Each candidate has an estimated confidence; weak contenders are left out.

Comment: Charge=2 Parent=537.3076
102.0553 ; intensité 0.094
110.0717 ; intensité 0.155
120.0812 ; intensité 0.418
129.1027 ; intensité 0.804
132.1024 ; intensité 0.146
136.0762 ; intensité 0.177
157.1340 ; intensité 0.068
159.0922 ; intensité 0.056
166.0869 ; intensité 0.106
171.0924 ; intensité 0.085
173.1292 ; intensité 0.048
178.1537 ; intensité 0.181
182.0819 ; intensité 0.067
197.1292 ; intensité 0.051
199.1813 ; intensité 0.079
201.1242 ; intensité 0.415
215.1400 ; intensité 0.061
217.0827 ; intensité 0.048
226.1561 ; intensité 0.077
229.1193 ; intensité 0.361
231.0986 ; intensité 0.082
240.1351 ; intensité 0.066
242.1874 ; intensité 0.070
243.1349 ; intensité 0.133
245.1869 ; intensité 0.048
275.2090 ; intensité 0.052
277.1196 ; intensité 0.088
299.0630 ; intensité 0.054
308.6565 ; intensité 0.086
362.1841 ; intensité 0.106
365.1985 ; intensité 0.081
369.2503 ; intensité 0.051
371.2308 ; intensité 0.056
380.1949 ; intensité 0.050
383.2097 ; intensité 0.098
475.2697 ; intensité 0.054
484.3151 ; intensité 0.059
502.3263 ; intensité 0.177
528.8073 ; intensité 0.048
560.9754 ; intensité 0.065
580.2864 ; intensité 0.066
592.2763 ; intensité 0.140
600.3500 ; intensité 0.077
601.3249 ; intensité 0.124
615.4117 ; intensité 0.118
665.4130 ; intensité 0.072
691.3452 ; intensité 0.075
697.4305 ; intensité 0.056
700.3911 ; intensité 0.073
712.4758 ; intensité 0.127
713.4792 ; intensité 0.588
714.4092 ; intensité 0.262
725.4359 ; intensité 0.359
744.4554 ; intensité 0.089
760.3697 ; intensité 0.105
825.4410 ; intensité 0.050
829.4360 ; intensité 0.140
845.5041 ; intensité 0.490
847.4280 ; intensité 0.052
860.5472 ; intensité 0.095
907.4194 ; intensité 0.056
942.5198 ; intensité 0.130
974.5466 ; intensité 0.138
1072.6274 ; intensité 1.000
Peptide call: VETEIKELI
Assignment confidence: firm
Modifications: none
Elemental formula: C48H84N10O17
Mass error: -0.9 ppm
Matched intensity: 27%
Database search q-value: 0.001
Protein match: Rab3 GTPase-activating protein non-catalytic subunit (RAB3GAP2, Q9H2M9)
Location: 574-582
Precursor neutral mass: 1072.601 Da
Matched peaks:
102.0553 ; intensité 0.094 <E immonium>
110.0717 ; intensité 0.155 <n/a>
120.0812 ; intensité 0.418 <n/a>
129.1027 ; intensité 0.804 <n/a>
132.1024 ; intensité 0.146 <y1>
136.0762 ; intensité 0.177 <n/a>
157.1340 ; intensité 0.068 <n/a>
159.0922 ; intensité 0.056 <n/a>
166.0869 ; intensité 0.106 <n/a>
171.0924 ; intensité 0.085 <n/a>
173.1292 ; intensité 0.048 <n/a>
178.1537 ; intensité 0.181 <n/a>
182.0819 ; intensité 0.067 <n/a>
197.1292 ; intensité 0.051 <n/a>
199.1813 ; intensité 0.079 <n/a>
201.1242 ; intensité 0.415 <a2>
215.1400 ; intensité 0.061 <n/a>
217.0827 ; intensité 0.048 <n/a>
226.1561 ; intensité 0.077 <n/a>
229.1193 ; intensité 0.361 <b2>
231.0986 ; intensité 0.082 <n/a>
240.1351 ; intensité 0.066 <n/a>
242.1874 ; intensité 0.070 <n/a>
243.1349 ; intensité 0.133 <n/a>
245.1869 ; intensité 0.048 <y2>
275.2090 ; intensité 0.052 <n/a>
277.1196 ; intensité 0.088 <n/a>
299.0630 ; intensité 0.054 <n/a>
308.6565 ; intensité 0.086 <n/a>
362.1841 ; intensité 0.106 <n/a>
365.1985 ; intensité 0.081 <n/a>
369.2503 ; intensité 0.051 <n/a>
371.2308 ; intensité 0.056 <int(EIK)>
380.1949 ; intensité 0.050 <n/a>
383.2097 ; intensité 0.098 <n/a>
475.2697 ; intensité 0.054 <n/a>
484.3151 ; intensité 0.059 <y4-H2O>
502.3263 ; intensité 0.177 <y4>
528.8073 ; intensité 0.048 <n/a>
560.9754 ; intensité 0.065 <n/a>
580.2864 ; intensité 0.066 <n/a>
592.2763 ; intensité 0.140 <n/a>
600.3500 ; intensité 0.077 <n/a>
601.3249 ; intensité 0.124 <n/a>
615.4117 ; intensité 0.118 <y5>
665.4130 ; intensité 0.072 <n/a>
691.3452 ; intensité 0.075 <n/a>
697.4305 ; intensité 0.056 <n/a>
700.3911 ; intensité 0.073 <b6>
712.4758 ; intensité 0.127 <n/a>
713.4792 ; intensité 0.588 <n/a>
714.4092 ; intensité 0.262 <n/a>
725.4359 ; intensité 0.359 <n/a>
744.4554 ; intensité 0.089 <y6>
760.3697 ; intensité 0.105 <n/a>
825.4410 ; intensité 0.050 <n/a>
829.4360 ; intensité 0.140 <b7>
845.5041 ; intensité 0.490 <y7>
847.4280 ; intensité 0.052 <n/a>
860.5472 ; intensité 0.095 <n/a>
907.4194 ; intensité 0.056 <n/a>
942.5198 ; intensité 0.130 <b8>
974.5466 ; intensité 0.138 <y8>
1072.6274 ; intensité 1.000 <n/a>

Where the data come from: The sample derives from Homo sapiens. Sample conditions: strain: ECN90 beta-cell line; material: pancreatic beta cells; treatment: interferon-alpha; fraction: even HPLC fractions pool. Digestion protocol: none (no protease). The data come from Q Exactive HF.